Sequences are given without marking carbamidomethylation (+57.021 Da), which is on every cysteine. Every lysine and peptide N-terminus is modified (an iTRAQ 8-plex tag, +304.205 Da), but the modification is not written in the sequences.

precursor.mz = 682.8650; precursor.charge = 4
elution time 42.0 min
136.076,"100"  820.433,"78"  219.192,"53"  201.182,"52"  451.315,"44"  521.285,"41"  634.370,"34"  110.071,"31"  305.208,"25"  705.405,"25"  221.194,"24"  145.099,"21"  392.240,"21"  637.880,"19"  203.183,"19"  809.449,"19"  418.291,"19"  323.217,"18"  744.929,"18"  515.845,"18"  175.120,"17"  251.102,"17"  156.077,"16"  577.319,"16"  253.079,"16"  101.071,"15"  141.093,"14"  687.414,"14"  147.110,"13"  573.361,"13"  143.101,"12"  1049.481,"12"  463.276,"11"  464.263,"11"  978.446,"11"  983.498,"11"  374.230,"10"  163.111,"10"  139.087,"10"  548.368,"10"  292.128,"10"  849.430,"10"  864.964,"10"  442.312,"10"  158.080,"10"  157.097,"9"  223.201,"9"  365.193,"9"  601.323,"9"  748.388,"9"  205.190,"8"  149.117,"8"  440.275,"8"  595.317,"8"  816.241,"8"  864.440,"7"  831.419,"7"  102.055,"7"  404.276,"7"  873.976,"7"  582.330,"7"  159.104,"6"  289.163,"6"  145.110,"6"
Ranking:
1. SELADYQEDVEDFKK [99%]
Modified residues: only the fixed ones
Molecular formula: C100[13C]21H190N27[15N]3O40
Share of listed intensity explained: 44%
Cleavages seen: 14 of 14
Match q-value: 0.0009
Order not fixed by the main ion series: none
Explained peaks: y1 = 451.32 | y2^2 = 442.31 | y3^2 = 515.85 | y4^2 = 573.36 | y5^2 = 637.88 | y6^2 = 687.41 | y7^2 = 744.93 | y8^2 = 809.45 | b1 = 392.24 | b2 = 521.29 | b3 = 634.37 | b4 = 705.41 | b5 = 820.43 | b6 = 983.50 | y9-NH3^2 = 864.96 | internal YQ = 292.13 | Imm-Q = 101.07 | Imm-E = 102.06 | Imm-Y = 136.08

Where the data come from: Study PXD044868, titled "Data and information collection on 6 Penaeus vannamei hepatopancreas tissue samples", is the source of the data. The sample under study is from Penaeus vannamei. The sample: material: hepatopancreas; treatment: white spot syndrome virus infection; time: 12 h post infection. Cleaved with trypsin. Tandem mass spectra were obtained on Q Exactive HF.